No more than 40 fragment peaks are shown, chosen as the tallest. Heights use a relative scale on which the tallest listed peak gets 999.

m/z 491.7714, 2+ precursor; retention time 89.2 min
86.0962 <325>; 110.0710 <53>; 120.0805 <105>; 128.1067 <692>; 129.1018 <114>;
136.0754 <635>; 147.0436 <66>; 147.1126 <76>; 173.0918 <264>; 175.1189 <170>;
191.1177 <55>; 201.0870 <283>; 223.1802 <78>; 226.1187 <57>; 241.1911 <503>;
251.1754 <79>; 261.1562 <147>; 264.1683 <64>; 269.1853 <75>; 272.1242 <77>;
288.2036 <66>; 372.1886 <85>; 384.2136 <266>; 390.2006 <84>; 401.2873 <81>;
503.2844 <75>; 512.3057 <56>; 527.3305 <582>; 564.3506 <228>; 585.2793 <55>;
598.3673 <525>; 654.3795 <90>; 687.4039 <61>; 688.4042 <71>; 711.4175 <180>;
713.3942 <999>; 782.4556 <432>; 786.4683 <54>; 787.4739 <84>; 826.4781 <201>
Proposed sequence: AEAFYILR [very high, 99%]
Mods: none
Formula: C47H71N11O12
Share of listed intensity explained: 35%
Bond coverage: 6 of 7
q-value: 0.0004
Measured neutral mass: 981.528 Da
Order not fixed by the main ion series: A1-E2
Ions assigned: 86.0962 (immonium L/I), 120.0805 (immonium F), 136.0754 (immonium Y), 173.0918 (a2), 175.1189 (y1), 201.0870 (b2), 272.1242 (b3), 288.2036 (y2), 401.2873 (y3), 564.3506 (y4), 711.4175 (y5), 782.4556 (y6)

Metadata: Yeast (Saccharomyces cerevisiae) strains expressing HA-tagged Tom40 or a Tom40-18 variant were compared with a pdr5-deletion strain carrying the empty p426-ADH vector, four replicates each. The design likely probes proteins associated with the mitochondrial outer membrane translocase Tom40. Digestion protease: trypsin. Spectra were acquired by HCD fragmentation.